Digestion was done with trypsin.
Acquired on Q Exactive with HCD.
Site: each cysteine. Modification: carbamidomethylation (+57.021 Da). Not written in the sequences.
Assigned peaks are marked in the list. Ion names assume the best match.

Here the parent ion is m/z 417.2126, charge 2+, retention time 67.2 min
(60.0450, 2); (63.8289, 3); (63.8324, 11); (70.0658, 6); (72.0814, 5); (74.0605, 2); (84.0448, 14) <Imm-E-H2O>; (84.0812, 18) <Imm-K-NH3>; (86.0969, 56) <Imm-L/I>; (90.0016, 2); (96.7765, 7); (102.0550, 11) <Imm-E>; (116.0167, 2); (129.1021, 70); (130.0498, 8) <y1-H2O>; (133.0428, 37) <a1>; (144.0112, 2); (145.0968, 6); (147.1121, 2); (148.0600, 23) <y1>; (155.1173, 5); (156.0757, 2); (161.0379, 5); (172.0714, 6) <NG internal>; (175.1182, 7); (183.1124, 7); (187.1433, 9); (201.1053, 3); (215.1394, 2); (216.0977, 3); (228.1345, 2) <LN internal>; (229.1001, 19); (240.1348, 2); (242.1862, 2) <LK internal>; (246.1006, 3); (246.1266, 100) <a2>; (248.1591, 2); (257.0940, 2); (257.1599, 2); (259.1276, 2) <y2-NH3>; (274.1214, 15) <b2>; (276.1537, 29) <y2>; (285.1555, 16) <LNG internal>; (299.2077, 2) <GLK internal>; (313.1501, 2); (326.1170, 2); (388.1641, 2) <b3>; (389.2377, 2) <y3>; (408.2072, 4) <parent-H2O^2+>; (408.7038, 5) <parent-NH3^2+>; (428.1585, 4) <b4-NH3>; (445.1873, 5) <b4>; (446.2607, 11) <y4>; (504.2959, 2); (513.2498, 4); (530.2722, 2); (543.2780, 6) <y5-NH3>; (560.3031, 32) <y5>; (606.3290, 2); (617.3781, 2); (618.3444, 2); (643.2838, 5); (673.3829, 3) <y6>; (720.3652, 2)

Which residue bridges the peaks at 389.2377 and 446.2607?
The difference is 57.0230, which corresponds to glycine (G), residue mass 57.0215.

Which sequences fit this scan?
1) CLNGLKE | 99%

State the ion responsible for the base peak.
m/z 246.1266 = a2; the first 2 residues (CL), charge 1+, minus CO.

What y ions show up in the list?
y1, y2, y3, y4, y5 and y6.

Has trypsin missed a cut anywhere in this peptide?
Yes, 1; the enzyme did not cut after K6.